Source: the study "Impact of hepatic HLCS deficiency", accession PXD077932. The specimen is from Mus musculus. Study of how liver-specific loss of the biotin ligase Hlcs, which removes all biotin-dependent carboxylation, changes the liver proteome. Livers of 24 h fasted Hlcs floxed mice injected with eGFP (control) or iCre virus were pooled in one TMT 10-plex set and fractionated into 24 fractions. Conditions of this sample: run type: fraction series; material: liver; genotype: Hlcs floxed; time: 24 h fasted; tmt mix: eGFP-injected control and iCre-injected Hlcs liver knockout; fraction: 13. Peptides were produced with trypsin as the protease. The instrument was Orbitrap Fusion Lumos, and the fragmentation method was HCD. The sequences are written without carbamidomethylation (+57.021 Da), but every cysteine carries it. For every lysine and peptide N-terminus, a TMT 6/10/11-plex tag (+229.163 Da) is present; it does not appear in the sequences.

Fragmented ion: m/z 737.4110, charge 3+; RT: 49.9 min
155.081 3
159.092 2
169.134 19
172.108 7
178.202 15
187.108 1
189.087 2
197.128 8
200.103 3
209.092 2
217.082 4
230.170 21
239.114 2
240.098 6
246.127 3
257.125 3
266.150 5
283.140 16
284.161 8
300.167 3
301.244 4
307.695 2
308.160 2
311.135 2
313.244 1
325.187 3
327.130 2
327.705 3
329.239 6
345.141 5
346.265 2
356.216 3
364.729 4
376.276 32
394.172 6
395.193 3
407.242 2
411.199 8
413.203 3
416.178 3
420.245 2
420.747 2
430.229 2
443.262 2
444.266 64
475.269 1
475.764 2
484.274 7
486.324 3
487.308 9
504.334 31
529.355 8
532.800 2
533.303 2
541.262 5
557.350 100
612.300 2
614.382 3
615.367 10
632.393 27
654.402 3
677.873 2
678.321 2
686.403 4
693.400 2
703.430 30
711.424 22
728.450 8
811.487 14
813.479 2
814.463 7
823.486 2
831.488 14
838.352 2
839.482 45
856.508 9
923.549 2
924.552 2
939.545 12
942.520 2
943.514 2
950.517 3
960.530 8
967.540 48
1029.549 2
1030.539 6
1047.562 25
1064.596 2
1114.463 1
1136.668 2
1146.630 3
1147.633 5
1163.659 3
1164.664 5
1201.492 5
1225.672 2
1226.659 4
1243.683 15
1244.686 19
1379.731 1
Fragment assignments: b3 557.350 | b2 444.266 | b7 967.540 | b6 839.482 | y1 376.276 | y2 504.334 | y4 703.430 | y3 632.393 | y7 1047.562 | b5 711.424 | whole tag 230.170 | PV-CO internal 169.134 | y9 isotope 1244.686 | PGQ internal 283.140 | y9 1243.683 | a6 811.487 | y5 831.488 | a7 939.545 | y3-NH3 615.367 | y2-NH3 487.308 | y6 960.530 | a3 529.355 | PGQQ internal 411.199 | PV internal 197.128 | PVS internal 284.161 | QA-CO internal 172.108 | y5-NH3 814.463 | y7-NH3 1030.539 | b1 329.239 | PVS-H2O internal 266.150 | PVSEQ internal 541.262 | SEQ internal 345.141 | y9-NH3 1226.659 | y4-NH3 686.403 | SE internal 217.082 | a1 301.244 | y8 1146.630 | PVSE internal 413.203 | b4 654.402 | QQ internal 257.125 | SEQA internal 416.178 | b7-NH3 950.517 | y3-H2O 614.382 | PG internal 155.081 | QPV internal 325.187 | y2-H2O 486.324 | QA internal 200.103 | b9 1163.659 | SE-CO internal 189.087 | y6-H2O 942.520 | PVSEQA internal 612.300 | SEQ-H2O internal 327.130 | y9-H2O 1225.672 | b8 1064.596 | y7-H2O 1029.549 | VS internal 187.108 | b11 1379.731
Rank 1: VDLPGQQPVSEQAQQK
Estimated confidence: very high, 99%
Modified residues: only the fixed ones
Chemical formula: C90[13C]8H162N24[15N]2O31
Calculated mass: 2209.2108 Da
Mass error: +0.1 ppm
Cleavages seen: 15 of 15
From protein: Alpha-2-antiplasmin (Serpinf2, Q61247)
Species: Mus musculus
Precursor neutral mass: 2209.211 Da
Order not fixed by the main ion series: none